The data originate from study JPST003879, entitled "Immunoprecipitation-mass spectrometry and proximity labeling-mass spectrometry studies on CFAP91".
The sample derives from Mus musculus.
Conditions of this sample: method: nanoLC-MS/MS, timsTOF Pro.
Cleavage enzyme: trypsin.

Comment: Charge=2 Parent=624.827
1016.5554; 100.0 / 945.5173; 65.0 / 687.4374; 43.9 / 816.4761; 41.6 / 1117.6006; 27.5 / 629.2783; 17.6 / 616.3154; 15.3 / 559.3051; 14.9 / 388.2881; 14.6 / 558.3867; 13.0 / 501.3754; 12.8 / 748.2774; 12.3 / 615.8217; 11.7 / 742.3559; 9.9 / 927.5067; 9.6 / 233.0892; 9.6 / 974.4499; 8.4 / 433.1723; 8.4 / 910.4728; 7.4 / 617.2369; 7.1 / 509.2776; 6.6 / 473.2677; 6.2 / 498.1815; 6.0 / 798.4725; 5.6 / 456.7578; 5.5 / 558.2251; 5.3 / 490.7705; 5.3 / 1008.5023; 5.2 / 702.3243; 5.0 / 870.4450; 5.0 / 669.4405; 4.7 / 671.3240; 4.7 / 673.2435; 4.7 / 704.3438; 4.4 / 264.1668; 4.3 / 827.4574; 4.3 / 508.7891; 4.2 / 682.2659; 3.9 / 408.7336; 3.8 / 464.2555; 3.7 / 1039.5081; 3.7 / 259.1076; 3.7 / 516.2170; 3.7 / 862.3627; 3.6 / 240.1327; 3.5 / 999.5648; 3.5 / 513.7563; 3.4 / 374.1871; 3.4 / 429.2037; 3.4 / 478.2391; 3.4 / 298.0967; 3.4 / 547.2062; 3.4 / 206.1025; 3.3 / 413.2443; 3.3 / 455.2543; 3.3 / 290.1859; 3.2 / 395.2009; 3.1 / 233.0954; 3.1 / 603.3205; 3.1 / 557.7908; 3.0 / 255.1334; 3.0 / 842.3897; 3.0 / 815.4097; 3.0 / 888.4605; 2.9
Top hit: MTAEEEGLLKK - 99%
Molecular formula: C53H93N13O19S | Calculated monoisotopic mass: 1247.6431 Da | Explained intensity: 68% | Protein match: L-lactate dehydrogenase C chain (Ldhc, P00342) | Organism: Mus musculus | Stretches of unproven order: none
Ion assignments:
ion	m/z
y(9)	1016.5554
y(8)	945.5173
y(6)	687.4374
y(7)	816.4761
y(10)	1117.6006
precursor-NH3++	616.3154
y(10)++	559.3051
y(3)	388.2881
y(5)	558.3867
y(4)	501.3754
b(7)	748.2774
precursor-H2O++	615.8217
y(8)-H2O	927.5067
b(9)	974.4499
b(4)	433.1723
y(8)++	473.2677
y(7)-H2O	798.4725
b(6)-H2O	673.2435
y(9)++	508.7891
y(8)-H2O++	464.2555
b(2)	233.0954